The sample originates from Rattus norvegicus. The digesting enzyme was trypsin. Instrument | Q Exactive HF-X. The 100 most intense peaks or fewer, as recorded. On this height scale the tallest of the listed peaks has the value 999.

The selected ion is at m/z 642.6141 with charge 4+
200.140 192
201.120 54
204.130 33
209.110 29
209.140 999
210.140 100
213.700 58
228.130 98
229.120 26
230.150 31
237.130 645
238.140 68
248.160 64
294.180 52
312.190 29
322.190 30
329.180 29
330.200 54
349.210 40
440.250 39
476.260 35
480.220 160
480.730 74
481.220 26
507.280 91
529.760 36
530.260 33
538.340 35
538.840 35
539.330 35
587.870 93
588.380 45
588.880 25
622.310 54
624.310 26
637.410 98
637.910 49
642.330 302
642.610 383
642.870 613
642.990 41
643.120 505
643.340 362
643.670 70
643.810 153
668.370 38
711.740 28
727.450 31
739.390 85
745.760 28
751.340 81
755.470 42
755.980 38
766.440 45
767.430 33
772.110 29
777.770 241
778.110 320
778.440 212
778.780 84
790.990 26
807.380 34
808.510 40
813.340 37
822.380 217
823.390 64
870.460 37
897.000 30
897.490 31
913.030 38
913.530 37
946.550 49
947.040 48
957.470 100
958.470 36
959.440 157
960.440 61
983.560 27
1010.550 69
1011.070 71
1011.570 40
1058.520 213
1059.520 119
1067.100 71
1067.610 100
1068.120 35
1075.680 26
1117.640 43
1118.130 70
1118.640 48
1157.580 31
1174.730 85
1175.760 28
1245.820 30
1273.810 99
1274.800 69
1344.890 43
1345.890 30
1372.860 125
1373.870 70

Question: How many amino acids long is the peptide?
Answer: A total of 24 residues.

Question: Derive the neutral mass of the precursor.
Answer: With 1.00728 as the proton mass, (m/z − 1.00728) × 4 = 2566.427 Da.

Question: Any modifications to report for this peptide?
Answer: Negative.

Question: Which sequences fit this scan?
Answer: HVPTLQVLRPGLVVVHAEDGTTTK
Probability: 98%

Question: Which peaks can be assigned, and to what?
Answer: 209.14 a2, 237.13 b2, 642.61 precursor 4+, 778.11 y22 3+ M+1, 777.77 y22 3+, 822.38 y8, 1058.52 y10, 778.44 y22 3+ M+2, 480.22 y9 2+, 959.44 y9, 1059.52 y10 M+1, 1067.61 y20 2+ M+1, 507.28 y5, 778.78 y22 3+ M+3, 751.34 y7, 1067.10 y20 2+, 1010.55 y19 2+, 248.16 y2, 823.39 y8 M+1, 960.44 y9 M+1, 622.31 y6, 294.18 internal-PTL-H2O, 946.55 y18 2+, 1117.64 y21 2+, 755.47 b14 2+, 349.21 y3, 440.25 internal-PTLQ, 529.76 y10 2+, 476.26 y14 3+, 1068.12 y20 2+ M+2, 530.26 y10 2+ M+1, 230.15 y2-H2O, 1157.58 y11, 897.00 y17 2+, 312.19 internal-PTL, 711.74 y20 3+

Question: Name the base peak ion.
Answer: Peak m/z 209.140 -> a2: the first 2 residues (HV), charge 1+, minus CO.

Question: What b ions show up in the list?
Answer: b2 and b14.